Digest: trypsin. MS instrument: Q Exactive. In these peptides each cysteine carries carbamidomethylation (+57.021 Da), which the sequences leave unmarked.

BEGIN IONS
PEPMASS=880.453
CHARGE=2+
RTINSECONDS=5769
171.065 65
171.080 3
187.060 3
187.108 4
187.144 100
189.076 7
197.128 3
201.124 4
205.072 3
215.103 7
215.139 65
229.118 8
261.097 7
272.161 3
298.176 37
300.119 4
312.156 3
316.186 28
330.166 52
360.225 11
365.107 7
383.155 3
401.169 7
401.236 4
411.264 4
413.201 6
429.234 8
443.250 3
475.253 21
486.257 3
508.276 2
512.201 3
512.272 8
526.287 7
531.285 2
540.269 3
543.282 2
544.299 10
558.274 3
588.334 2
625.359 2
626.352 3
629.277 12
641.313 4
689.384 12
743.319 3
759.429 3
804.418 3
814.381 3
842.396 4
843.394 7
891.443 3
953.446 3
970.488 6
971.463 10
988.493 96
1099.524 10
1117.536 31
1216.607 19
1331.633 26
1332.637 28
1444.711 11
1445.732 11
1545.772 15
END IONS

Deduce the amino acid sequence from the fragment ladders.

A neutral mass of 1758.891 Da follows from the precursor at m/z 880.453 with charge 2+.

y ladder, read from the C-terminal end, beginning with water plus a proton (19.018):
y? 360.225: +341.207 = an unresolved gap
y? 475.253: +115.028 = D
y? 588.334: +113.081 = L/I
y? 689.384: +101.050 = T
y? 804.418: +115.034 = D
y? 891.443: +87.025 = S
y? 988.493: +97.050 = P
y? 1117.536: +129.043 = E
y? 1216.607: +99.071 = V
y? 1331.633: +115.026 = D
y? 1444.711: +113.078 = L/I
y? 1545.772: +101.061 = T
MH+ minus the last y ion: 214.13 = maybe L/I + T; order not shown

b-ion series, N-terminus onward, starting at 1.007 (a proton):
b2 215.139: +214.132 = maybe L/I + T; order not shown
b3 316.186: +101.047 = T
b5 544.299: +228.113 = maybe D + L/I, or E + V, or M + P; order not shown

That gives <214.132>TLDVEPSDTLD<341.207>; these steps do not settle the rest. L = Leu or Ile.

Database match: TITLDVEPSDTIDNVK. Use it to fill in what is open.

Gap 214.132 -> TI (214.132)
Gap 341.207 -> NVK (341.206)
Total: 1758.889 Da calculated, 1758.891 Da from the precursor.

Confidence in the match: firm, 99%
Identified fragments: 187.108: internal-DV-CO, 187.144: a2, 197.128: b2-H2O, 201.124: internal-LD-CO, 215.103: internal-DV, 215.139: b2, 229.118: internal-LD, 298.176: b3-H2O, 300.119: internal-PSD, 312.156: internal-TLD-H2O, 316.186: b3, 330.166: internal-TLD, 360.225: y3, 401.169: internal-PSDT, 411.264: b4-H2O, 413.201: internal-VEPS, 429.234: internal-TLDV, 443.250: internal-ITLD, 475.253: y4, 526.287: b5-H2O, 544.299: b5, 588.334: y5, 625.359: b6-H2O, 629.277: internal-PSDTID, 689.384: y6, 804.418: y7, 891.443: y8, 970.488: y9-H2O, 971.463: y9-NH3, 988.493: y9, 1099.524: y10-H2O, 1117.536: y10, 1216.607: y11, 1331.633: y12, 1332.637: y12 iso1, 1444.711: y13, 1545.772: y14